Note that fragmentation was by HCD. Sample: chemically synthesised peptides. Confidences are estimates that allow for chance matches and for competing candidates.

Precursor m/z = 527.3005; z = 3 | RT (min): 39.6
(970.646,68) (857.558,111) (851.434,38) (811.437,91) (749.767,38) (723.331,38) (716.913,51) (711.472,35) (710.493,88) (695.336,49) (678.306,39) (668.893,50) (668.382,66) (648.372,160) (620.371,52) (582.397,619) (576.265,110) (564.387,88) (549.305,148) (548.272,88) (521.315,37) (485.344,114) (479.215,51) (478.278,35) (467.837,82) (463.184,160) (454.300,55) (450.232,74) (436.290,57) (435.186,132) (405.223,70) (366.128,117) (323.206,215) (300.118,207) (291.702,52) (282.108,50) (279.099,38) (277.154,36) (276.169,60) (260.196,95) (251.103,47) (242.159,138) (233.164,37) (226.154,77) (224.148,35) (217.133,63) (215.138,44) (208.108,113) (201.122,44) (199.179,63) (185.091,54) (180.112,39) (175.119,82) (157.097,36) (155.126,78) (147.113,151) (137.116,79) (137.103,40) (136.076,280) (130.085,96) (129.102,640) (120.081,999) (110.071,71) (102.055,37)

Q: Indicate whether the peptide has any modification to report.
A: No, nothing to report.

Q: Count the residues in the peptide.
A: Residues: 13.

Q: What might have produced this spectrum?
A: FPSDYLFKPPKIK
Confidence in the match: secure
Could also be: -

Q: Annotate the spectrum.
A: 120.08 = imm F; 129.10 = y1-18; 130.09 = y1-17; 136.08 = imm Y; 147.11 = y1; 157.10 = int PS-28; 185.09 = int PS; 217.13 = a2; 226.15 = int KP; 251.10 = int DY-28; 260.20 = y2; 276.17 = int FK; 277.15 = int YL; 279.10 = int DY; 282.11 = int PSD-18; 291.70 = y5^2+; 300.12 = int PSD; 323.21 = int KPP; 366.13 = int SDY; 436.29 = int PPKI; 463.18 = int PSDY; 478.28 = y12^3+; 479.22 = int SDYL; 485.34 = y4; 548.27 = b9^2+; 576.27 = int PSDYL; 582.40 = y5; 668.38 = y11^2+; 695.34 = a6; 710.49 = y6; 716.91 = y12^2+; 723.33 = b6; 857.56 = y7; 970.65 = y8